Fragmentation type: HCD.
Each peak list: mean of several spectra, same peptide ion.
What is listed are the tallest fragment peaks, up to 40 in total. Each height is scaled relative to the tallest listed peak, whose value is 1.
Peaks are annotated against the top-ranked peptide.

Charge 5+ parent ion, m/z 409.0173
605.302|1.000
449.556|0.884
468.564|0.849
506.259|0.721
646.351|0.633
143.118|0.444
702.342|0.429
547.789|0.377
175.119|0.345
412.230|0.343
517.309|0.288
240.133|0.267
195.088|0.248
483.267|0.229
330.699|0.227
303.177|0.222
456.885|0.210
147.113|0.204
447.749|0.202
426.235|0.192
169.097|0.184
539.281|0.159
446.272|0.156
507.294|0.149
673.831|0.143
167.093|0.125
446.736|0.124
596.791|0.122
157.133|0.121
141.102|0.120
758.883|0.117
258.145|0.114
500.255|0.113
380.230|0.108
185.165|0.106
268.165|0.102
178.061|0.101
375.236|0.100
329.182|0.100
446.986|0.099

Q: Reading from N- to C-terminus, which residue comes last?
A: It is arginine (R).

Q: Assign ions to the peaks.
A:
mz,ion
175.119,y_1+ +R
330.699,y_5++
412.230,y_6++ +Y
447.749,y_7++ +A
483.267,y_8++ +A
547.789,y_9++ +E
605.302,y_10++ +D
673.831,y_11++ +H
449.556,y_11+++
702.342,y_12++ +G
468.564,y_12+++
758.883,y_13++ +L
506.259,y_13+++
539.281,y_14+++ +V
258.145,b_2+ +EK
426.235,b_4+ +PA
596.791,y_10-NH3++
240.133,b_2-H2O+
169.097,b_3-H2O++
507.294,b_5-H2O+
167.093,internal GH-CO
195.088,internal GH
268.165,internal PAV

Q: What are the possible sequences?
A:
  EKPAVLGHDEAAYSKNRR [almost certain]

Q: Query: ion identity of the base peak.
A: The peak at m/z 605.302 is assigned to y_10++, which represents the last 10 residues (DEAAYSKNRR), charge 2+.

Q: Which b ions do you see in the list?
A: b2 and b4.

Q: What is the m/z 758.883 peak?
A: The peak at m/z 758.883 belongs to y_13++, i.e. the last 13 residues (LGHDEAAYSKNRR), charge 2+.

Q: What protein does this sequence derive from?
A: Peptidoglycan-associated lipoprotein (pal, P0A912), residues 151 to 168.